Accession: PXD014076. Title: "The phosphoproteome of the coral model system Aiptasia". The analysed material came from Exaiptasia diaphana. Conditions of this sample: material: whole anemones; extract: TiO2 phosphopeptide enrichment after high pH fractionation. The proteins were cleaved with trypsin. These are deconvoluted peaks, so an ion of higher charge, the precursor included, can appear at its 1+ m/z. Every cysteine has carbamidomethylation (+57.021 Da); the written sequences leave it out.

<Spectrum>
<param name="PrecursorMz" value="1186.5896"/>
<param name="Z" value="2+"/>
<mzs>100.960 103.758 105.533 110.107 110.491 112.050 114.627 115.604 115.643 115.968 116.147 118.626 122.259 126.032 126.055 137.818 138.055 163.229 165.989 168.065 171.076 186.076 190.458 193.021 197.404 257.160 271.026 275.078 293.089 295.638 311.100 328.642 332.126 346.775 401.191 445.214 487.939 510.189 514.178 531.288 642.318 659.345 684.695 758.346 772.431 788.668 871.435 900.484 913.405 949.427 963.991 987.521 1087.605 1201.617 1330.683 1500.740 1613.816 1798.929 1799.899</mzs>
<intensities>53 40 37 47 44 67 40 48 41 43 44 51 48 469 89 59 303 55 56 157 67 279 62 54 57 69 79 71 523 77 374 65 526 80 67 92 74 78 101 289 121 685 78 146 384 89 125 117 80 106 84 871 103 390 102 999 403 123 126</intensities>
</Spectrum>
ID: MAELQGQLGNQDVSQIQQQQK at M+1
Posterior probability: 99%
Intensity explained: 54%
Cleavages seen: 11 of 20
From protein: Programmed cell death protein 5 (A0A913YXF1)
Residues: 14-34
Species: Exaiptasia diaphana
Neutral mass: 2371.165 Da (M+1 peak)
Residues whose order the peaks leave open: M1-E3, G6-Q7, G9-Q11, D12-V13, Q18-K21
Fragment ions: [(257.160, "y2-H2O"), (332.126, "b3"), (445.214, "b4"), (531.288, "y4"), (642.318, "y5-NH3"), (659.345, "y5"), (758.346, "b7"), (772.431, "y6"), (871.435, "b8"), (900.484, "y7"), (963.991, "y17^2"), (987.521, "y8"), (1201.617, "y10"), (1500.740, "y13"), (1613.816, "y14"), (1798.929, "y16")]